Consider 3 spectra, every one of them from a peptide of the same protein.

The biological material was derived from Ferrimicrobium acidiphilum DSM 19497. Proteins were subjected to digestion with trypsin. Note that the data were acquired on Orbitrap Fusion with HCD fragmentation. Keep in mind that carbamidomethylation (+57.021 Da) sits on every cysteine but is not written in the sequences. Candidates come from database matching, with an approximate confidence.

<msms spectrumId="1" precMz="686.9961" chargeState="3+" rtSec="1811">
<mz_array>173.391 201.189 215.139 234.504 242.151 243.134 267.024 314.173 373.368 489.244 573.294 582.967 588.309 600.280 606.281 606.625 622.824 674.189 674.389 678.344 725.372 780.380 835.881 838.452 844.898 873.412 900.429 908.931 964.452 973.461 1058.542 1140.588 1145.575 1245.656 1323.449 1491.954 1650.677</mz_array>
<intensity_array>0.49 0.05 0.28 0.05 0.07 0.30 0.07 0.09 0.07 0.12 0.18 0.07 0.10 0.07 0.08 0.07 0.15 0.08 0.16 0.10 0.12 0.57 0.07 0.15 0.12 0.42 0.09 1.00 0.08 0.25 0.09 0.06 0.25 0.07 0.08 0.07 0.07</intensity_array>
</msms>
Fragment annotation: {"215.139": "a2", "243.134": "b2", "314.173": "b3", "489.244": "y4", "573.294": "y10 2+", "588.309": "y5", "622.824": "y11 2+", "678.344": "y12-H2O 2+", "725.372": "y6", "780.380": "y14 2+", "838.452": "y7", "844.898": "y15 2+", "873.412": "y16 2+", "900.429": "y17-NH3 2+", "908.931": "y17 2+", "964.452": "y18-H2O 2+", "973.461": "y18 2+", "1058.542": "y9", "1145.575": "y10"}
Hits:
  LQ(+0.98)AGEGEEVSGYLHVQADR [0.98]

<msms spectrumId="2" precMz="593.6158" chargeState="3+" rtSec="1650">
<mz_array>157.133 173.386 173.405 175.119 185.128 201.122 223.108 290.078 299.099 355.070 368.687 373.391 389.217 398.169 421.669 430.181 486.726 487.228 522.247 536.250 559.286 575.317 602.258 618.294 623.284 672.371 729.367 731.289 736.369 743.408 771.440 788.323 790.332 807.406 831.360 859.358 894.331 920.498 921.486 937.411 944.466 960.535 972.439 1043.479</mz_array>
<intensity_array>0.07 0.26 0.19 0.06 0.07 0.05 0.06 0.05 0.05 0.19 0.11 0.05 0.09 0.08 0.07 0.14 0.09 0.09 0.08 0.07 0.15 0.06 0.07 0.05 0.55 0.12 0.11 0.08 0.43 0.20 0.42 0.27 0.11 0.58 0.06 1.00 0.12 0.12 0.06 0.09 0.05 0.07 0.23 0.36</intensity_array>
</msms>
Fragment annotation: {"157.133": "int(AI-CO)", "175.119": "y1", "185.128": "int(AI)", "201.122": "int(LS)", "368.687": "y6 2+", "389.217": "y3", "421.669": "b8-NH3 2+", "430.181": "b8 2+", "486.726": "b9 2+", "487.228": "int(RENS)", "522.247": "b10 2+", "536.250": "y4", "559.286": "y5-CH4SO", "602.258": "b5", "623.284": "y5", "672.371": "y6-CH4SO", "731.289": "b6", "736.369": "y6", "743.408": "y7-CH4SO", "788.323": "b7", "807.406": "y7", "831.360": "a8", "859.358": "b8", "920.498": "y8", "972.439": "b9", "1043.479": "b10"}
Hits:
  DRENSEGAIALSM(+15.99)VDR [0.99]

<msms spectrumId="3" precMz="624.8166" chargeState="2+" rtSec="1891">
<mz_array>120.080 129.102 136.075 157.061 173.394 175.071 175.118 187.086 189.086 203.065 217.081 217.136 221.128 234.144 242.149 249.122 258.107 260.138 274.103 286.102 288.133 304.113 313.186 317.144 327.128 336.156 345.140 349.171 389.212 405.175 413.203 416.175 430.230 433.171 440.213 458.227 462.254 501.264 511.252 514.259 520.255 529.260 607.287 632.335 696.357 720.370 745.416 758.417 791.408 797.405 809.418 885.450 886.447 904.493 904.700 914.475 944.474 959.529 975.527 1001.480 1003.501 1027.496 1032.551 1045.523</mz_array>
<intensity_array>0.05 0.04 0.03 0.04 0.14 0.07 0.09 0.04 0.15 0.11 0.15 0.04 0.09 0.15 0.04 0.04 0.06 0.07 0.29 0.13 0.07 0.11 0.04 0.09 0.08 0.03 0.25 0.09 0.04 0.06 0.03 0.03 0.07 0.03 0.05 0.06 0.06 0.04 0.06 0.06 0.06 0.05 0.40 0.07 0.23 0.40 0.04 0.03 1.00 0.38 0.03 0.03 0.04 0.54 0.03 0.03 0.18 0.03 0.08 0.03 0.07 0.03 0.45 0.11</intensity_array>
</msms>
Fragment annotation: {"175.118": "y1", "189.086": "a2", "217.081": "b2", "242.149": "int(GAI)", "258.107": "int(EGA)", "274.103": "b3", "313.186": "int(GAIA)", "317.144": "a4", "327.128": "b4-H2O", "345.140": "b4", "389.212": "y3", "430.230": "a5", "433.171": "int(SMVD)", "440.213": "b5-H2O", "458.227": "b5", "501.264": "a6", "511.252": "b6-H2O", "520.255": "y4", "529.260": "b6", "607.287": "y5", "720.370": "y6", "791.408": "y7", "904.493": "y8", "975.527": "y9", "1032.551": "y10"}
Hits:
  SEGAIALSMVDR [0.99]

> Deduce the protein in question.
Elongation factor Ts (tsf, A0A0D8FVW0).

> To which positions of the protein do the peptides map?
DRENSEGAIALSMVDR (54-69), SEGAIALSMVDR (58-69), LQAGEGEEVSGYLHVQADR (135-153).

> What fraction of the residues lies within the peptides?
A total of 35 of 265 residues (13%).